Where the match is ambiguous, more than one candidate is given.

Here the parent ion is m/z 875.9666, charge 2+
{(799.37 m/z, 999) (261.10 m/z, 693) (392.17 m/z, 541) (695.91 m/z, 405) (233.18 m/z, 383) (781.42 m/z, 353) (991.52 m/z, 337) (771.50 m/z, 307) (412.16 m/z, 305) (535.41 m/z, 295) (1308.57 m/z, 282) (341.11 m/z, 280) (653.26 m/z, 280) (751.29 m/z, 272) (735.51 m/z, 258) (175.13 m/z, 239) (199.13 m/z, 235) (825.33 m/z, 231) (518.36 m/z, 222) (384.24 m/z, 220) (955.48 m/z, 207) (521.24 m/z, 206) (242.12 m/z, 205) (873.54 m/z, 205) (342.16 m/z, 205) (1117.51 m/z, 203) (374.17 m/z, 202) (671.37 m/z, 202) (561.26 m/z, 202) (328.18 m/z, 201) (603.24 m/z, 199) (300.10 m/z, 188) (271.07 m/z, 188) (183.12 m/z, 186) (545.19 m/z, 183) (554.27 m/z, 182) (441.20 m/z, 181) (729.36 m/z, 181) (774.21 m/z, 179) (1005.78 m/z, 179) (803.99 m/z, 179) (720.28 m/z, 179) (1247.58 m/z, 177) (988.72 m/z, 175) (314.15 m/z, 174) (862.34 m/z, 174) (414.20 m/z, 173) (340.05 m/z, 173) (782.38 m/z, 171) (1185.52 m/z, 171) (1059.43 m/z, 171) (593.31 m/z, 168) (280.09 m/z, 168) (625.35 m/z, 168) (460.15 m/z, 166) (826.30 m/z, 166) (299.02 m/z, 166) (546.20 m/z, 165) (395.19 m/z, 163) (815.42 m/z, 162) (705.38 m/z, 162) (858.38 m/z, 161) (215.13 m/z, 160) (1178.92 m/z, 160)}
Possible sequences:
1. M[Oxidation]LMLENQGLAVQLFK - 85%
Chemical formula: C78H131N19O22S2
Calculated mass: 1749.9157 Da
Mass error: +1.7 ppm
Taxon: Trichodesmium erythraeum
Explained peaks:
mz,ion
261.10,b(2)
392.17,b(3)
233.18,a(2)
535.41,y(4)
518.36,y(4)-NH3
1117.51,b(10) or y(10)
374.17,b(3)-H2O
720.28,a(6)
705.38,y(6)
858.38,b(7)-H2O

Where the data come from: Material from Trichodesmium erythraeum IMS101 was analysed. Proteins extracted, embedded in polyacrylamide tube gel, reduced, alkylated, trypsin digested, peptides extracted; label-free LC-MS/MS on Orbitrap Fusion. The sample was digested using trypsin. Spectrometer: Orbitrap Fusion. The fragment scans are low resolution (about ±0.5 m/z).